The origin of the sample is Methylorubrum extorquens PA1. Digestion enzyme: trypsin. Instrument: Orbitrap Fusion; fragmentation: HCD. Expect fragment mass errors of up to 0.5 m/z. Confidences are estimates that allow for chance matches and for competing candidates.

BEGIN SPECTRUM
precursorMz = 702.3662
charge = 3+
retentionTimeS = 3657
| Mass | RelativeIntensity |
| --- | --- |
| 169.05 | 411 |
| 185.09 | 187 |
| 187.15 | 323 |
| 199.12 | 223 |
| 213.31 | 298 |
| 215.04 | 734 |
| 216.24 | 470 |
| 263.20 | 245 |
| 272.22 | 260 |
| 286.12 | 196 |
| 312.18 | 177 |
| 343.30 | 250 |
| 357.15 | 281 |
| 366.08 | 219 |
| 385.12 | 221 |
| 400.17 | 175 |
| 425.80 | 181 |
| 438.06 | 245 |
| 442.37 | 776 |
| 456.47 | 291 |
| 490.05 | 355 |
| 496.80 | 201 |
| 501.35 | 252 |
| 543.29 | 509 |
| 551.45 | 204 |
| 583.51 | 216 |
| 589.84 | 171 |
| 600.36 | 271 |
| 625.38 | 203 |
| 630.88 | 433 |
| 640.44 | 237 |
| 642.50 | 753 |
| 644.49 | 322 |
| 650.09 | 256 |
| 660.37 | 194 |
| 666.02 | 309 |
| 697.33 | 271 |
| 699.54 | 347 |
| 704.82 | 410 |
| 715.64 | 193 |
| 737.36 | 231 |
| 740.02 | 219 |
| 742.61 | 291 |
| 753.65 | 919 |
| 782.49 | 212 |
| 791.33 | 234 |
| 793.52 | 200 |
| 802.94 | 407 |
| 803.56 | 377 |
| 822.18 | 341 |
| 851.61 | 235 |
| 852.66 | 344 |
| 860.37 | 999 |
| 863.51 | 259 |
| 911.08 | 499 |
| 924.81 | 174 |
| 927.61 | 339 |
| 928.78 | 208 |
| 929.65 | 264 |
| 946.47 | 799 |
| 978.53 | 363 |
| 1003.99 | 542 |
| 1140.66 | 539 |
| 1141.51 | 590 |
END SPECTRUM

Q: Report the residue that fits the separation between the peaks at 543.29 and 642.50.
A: That is a gap of 99.21, so it matches valine (V) (residue mass 99.07).

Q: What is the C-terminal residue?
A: It is arginine (R).

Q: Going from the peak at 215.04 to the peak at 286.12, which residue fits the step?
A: The step is 71.08; alanine (A) has residue mass 71.04 and matches it.

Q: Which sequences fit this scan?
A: VDATNVIDHPAC[Carbamidomethyl]AVVTPIGR
How sure: 0.99

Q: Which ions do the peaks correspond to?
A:
442.37 y4
543.29 y5
272.22 y5(2+)
642.50 y6
1140.66 y11
697.33 y13(2+)
753.65 y14(2+)
802.94 y15(2+)
860.37 y16(2+)
946.47 y18(2+)
1003.99 y19(2+)
215.04 b2
286.12 b3
501.35 b5
600.36 b6
187.15 a2

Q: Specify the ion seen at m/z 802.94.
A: For m/z 802.94, the assignment is y15(2+): the last 15 residues (VIDHPACAVVTPIGR), charge 2+.

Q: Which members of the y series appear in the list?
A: y4, y5, y6, y11, y13, y14, y15, y16, y18 and y19.

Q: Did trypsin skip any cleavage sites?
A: The peptide contains none.

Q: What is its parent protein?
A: tetrahydrofolate synthase (BK022_18030, A0A1S1P3F1), residues 149 to 168 (not unique: other genes encoding it, 1).